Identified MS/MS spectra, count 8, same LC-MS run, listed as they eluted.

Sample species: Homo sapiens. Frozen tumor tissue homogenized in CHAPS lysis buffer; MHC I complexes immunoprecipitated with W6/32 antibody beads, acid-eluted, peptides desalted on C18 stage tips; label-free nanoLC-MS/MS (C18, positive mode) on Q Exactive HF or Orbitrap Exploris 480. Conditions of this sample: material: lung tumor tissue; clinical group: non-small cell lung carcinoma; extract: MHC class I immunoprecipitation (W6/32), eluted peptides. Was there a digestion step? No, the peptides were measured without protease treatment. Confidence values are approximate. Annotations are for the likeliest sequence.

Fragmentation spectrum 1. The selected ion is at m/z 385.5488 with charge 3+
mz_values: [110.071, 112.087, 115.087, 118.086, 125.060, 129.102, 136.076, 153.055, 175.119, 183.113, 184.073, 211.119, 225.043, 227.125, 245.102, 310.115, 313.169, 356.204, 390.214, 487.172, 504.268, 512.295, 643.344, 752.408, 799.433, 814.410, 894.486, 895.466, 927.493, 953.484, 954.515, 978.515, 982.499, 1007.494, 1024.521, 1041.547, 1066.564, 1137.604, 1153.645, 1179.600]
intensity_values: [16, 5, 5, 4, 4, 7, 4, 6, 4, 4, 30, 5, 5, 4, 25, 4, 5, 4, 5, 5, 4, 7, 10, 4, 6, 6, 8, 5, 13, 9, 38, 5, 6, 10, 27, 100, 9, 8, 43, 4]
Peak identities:
m/z 512.295: y_4
m/z 799.433: y_6
m/z 927.493: y_7
m/z 356.204: b_3
m/z 643.344: b_5
m/z 1066.564: y_8-NH3
m/z 211.119: b_2-NH3
m/z 313.169: b_5-H2O 2+
m/z 110.071: immonium H
m/z 112.087: immonium R-NH3
Candidate: ARQMRHRSL (fairly confident, 90%)
Monoisotopic mass: 1153.6251 Da | Explained intensity: 17% | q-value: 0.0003 | Residues the ladder does not order: A1-R2, M4-R5, H6-L9

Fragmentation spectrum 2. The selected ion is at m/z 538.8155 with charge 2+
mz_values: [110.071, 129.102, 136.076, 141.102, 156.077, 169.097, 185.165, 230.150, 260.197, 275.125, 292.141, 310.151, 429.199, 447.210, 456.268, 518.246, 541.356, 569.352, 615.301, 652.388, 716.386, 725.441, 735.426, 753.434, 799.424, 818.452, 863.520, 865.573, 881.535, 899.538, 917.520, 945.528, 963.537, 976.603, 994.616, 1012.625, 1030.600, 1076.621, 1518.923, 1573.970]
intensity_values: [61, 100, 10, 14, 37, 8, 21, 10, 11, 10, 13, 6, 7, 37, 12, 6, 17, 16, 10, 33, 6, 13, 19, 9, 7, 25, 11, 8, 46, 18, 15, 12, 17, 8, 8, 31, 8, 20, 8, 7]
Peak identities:
m/z 260.197: y_2
m/z 456.268: b_4
m/z 569.352: b_5
m/z 716.386: b_6
m/z 945.528: b_8
m/z 652.388: b_6-CH4SO
m/z 753.434: b_7-CH4SO
m/z 799.424: b_7-H2O
m/z 881.535: b_8-CH4SO
m/z 541.356: a_5
m/z 1076.621: p
Candidate: GRNKIM[+15.9949]TKL (fairly confident, 90%)
Monoisotopic mass: 1075.6172 Da | Explained intensity: 26% | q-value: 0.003 | Residues the ladder does not order: G1-K4

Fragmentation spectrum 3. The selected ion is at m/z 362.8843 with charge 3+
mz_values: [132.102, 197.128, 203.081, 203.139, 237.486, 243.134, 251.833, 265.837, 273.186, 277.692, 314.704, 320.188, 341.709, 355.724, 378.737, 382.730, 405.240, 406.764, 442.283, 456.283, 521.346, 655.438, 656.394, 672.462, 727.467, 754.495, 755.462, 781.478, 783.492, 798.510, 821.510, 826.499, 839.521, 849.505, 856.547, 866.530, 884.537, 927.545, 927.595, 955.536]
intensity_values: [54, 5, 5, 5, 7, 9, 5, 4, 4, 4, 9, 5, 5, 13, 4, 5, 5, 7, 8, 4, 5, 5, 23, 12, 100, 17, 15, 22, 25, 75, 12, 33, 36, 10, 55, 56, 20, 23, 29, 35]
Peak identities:
m/z 132.102: y_1
m/z 656.394: b_5
m/z 755.462: b_6
m/z 826.499: b_7
m/z 955.536: b_8
m/z 243.134: y_2-H2O
m/z 320.188: b_5-NH3 2+
m/z 405.240: b_7-NH3 2+
m/z 727.467: a_6
m/z 798.510: a_7
m/z 927.545: a_8
Candidate: RRKSQVAEL (fairly confident, 85%) or RRQSKVEAL (doubtful, 10%)
Monoisotopic mass: 1085.6305 Da | Explained intensity: 49% | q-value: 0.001 | Residues the ladder does not order: R1-Q5

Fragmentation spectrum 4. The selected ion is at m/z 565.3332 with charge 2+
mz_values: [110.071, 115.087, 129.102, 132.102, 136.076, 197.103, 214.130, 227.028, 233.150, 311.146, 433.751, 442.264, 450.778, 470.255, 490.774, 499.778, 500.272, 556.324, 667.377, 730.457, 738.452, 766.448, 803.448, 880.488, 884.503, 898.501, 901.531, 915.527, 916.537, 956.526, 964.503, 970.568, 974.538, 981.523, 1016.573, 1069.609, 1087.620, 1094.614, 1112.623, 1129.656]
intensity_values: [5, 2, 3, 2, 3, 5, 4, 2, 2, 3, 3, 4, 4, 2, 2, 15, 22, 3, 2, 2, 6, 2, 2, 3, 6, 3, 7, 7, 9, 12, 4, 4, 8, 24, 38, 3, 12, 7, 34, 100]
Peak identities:
m/z 132.102: y_1
m/z 233.150: y_2
m/z 730.457: y_6
m/z 916.537: y_7
m/z 214.130: b_2
m/z 197.103: b_2-NH3
m/z 667.377: b_5-NH3
m/z 766.448: b_6-NH3
m/z 880.488: b_7-NH3
m/z 556.324: p-H2O 2+
m/z 1129.656: p
Candidate: GRWKRVNTL (confident, 99%)
Monoisotopic mass: 1128.6516 Da | Explained intensity: 35% | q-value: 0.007 | Residues the ladder does not order: G1-R2, K4-N7

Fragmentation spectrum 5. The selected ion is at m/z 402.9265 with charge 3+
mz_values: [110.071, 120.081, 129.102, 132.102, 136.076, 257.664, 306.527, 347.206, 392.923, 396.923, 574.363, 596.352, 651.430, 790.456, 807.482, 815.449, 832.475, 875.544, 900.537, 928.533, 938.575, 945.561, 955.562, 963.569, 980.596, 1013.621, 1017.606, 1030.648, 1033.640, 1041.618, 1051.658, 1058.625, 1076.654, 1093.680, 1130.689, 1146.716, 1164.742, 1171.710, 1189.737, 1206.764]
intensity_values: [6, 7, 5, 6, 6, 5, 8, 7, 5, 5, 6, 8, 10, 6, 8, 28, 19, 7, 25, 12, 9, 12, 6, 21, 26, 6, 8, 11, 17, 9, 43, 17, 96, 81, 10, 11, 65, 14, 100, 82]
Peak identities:
m/z 132.102: y_1
m/z 651.430: y_5
m/z 347.206: b_5 2+
m/z 1033.640: y_8-NH3
m/z 832.475: b_6-NH3
m/z 945.561: b_7-NH3
m/z 1058.625: b_8-NH3
m/z 396.923: p-H2O 3+
m/z 1206.764: p
m/z 110.071: immonium H
Candidate: RRSRHRLLL (fairly confident, 90%)
Monoisotopic mass: 1205.7581 Da | Explained intensity: 22% | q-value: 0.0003 | Residues the ladder does not order: R1-R4, R6-L8

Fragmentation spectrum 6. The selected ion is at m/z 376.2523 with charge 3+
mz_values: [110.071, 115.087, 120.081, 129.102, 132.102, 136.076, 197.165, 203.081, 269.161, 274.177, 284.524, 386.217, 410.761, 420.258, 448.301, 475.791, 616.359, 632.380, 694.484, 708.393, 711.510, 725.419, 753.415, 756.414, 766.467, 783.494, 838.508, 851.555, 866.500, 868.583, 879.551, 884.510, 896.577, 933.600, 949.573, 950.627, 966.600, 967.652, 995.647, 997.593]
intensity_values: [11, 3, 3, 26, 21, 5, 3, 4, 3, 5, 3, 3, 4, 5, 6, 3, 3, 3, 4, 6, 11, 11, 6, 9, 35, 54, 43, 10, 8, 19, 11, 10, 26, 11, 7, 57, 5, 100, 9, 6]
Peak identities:
m/z 132.102: y_1
m/z 783.494: b_6
m/z 896.577: b_7
m/z 995.647: b_8
m/z 766.467: b_6-NH3
m/z 879.551: b_7-NH3
m/z 868.583: a_7
m/z 967.652: a_8
Candidate: KRVKRDLVL (fairly confident, 90%)
Monoisotopic mass: 1125.7346 Da | Explained intensity: 48% | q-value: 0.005 | Residues the ladder does not order: K1-D6

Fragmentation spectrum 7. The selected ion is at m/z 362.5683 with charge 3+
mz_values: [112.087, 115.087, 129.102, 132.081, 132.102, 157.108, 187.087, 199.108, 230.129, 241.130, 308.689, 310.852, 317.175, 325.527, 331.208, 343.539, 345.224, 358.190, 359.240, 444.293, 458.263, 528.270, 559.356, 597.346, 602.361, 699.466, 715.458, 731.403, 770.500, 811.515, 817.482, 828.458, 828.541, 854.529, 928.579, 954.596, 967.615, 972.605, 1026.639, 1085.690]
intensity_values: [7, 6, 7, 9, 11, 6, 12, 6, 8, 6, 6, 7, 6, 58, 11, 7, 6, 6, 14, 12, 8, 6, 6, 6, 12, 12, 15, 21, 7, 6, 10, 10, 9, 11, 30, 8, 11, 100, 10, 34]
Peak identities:
m/z 132.102: y_1
m/z 359.240: y_3
m/z 559.356: y_5
m/z 715.458: y_6
m/z 828.541: y_7
m/z 954.596: b_8
m/z 811.515: y_7-NH3
m/z 967.615: y_8-NH3
m/z 241.130: b_2-NH3
m/z 597.346: b_5-NH3
m/z 1085.690: p
m/z 112.087: immonium R-NH3
Candidate: TRIRSIARL (confident, 99%)
Monoisotopic mass: 1084.6829 Da | Explained intensity: 24% | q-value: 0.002 | Residues the ladder does not order: T1-R2, S5-I6, A7-R8

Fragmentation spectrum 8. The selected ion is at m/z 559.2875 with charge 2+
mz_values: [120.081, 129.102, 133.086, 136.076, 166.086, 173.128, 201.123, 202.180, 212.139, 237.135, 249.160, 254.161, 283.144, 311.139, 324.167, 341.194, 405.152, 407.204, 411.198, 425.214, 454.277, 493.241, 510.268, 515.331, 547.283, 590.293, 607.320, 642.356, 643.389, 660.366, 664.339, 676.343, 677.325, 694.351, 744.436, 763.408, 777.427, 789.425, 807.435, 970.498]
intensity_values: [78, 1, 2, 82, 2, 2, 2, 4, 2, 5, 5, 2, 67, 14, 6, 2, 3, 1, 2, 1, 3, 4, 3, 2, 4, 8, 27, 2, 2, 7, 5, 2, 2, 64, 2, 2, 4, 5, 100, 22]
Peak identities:
m/z 166.086: y_1
m/z 510.268: y_4
m/z 607.320: y_5
m/z 694.351: y_6
m/z 807.435: y_7
m/z 970.498: y_8
m/z 311.139: b_2
m/z 676.343: y_6-H2O
m/z 677.325: y_6-NH3
m/z 789.425: y_7-H2O
m/z 493.241: b_4-H2O
m/z 590.293: b_5-H2O
m/z 283.144: a_2
m/z 173.128: internal-IS-CO
m/z 201.123: internal-IS
m/z 254.161: internal-PR
m/z 341.194: internal-SPR
m/z 454.277: internal-ISPR
m/z 120.081: immonium F
m/z 136.076: immonium Y
Candidate: FYISPRSTF (confident, 99%)
Monoisotopic mass: 1116.5604 Da | Explained intensity: 89% | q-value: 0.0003 | Residues the ladder does not order: R6-T8